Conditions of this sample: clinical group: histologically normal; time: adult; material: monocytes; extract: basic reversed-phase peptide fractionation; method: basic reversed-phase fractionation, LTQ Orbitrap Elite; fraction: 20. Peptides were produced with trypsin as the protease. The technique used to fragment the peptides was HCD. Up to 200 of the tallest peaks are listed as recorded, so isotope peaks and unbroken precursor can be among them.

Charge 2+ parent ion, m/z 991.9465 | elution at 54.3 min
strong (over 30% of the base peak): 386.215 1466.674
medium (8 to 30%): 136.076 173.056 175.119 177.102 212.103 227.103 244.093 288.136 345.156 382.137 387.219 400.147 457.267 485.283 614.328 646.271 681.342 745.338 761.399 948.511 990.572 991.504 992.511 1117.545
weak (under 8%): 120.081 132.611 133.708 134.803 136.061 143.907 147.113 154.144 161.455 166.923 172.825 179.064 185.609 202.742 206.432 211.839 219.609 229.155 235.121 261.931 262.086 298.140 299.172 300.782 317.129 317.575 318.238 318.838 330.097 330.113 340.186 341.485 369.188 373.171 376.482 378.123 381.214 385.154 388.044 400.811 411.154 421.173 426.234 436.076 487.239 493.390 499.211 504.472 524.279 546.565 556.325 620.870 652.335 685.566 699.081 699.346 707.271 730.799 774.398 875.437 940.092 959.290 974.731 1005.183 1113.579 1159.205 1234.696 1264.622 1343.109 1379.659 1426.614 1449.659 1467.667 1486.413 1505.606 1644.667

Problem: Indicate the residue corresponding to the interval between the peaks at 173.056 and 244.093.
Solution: Observed 71.037, residue mass 71.037, matched to alanine (A).

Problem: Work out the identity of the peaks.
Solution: 175.119 [y1] | 386.215 [y3] | 485.283 [y4] | 614.328 [y5] | 761.399 [y6] | 875.437 [y7] | 1117.545 [y9] | 1264.622 [y10] | 1379.659 [y11] | 1466.674 [y12] | 173.056 [b1] | 244.093 [b2] | 369.188 [y3-NH3] | 1449.659 [y12-NH3] | 400.147 [b4-H2O] | 499.211 [b5-H2O] | 120.081 [F immonium] | 387.219 [y3 M+1] | 1467.667 [y12 M+1]

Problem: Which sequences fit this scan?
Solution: [Carbamyl]-EASSVSDFNQNFEVPNR (0.99)

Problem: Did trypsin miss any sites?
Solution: No missed cleavages.

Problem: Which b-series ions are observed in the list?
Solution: b1 and b2.